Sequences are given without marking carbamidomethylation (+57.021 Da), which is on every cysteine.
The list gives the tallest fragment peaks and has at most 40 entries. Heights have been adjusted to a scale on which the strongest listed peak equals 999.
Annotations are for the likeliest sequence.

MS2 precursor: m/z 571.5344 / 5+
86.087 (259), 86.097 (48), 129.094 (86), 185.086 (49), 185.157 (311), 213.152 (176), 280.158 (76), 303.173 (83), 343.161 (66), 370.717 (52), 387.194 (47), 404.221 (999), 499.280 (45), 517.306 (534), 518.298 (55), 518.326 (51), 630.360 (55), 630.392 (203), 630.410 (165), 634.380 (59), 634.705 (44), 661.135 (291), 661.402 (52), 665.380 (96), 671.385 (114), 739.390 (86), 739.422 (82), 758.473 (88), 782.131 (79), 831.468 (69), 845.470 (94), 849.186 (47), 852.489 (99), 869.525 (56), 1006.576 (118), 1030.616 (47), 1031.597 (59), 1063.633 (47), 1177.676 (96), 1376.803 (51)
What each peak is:
- 303.173: y2 +QR
- 404.221: y3 +T
- 517.306: y4 +I
- 630.392: y5 +L
- 845.470: y7 +SQ
- 831.468: y15^2
- 782.131: y21^3
- 852.489: b8
- 387.194: y3-NH3
- 343.161: int VNE
- 86.097: imm. L/I
Best match: VLPSIVNEVLKSVVAKFNASQLITQR 0.90
Modified residues: none
Formula: C129H221N35O37
Monoisotopic mass: 2852.6488 Da
Bonds covered: 8 of 25
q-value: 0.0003
From protein: Prohibitin-2 (PHB2, Q99623)

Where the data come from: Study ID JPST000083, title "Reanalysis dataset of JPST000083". Organism of origin: Homo sapiens. Sample details: strain: 414C2 induced pluripotent stem cell line; material: cells. Digestion enzyme: trypsin. Data were collected on TripleTOF 5600.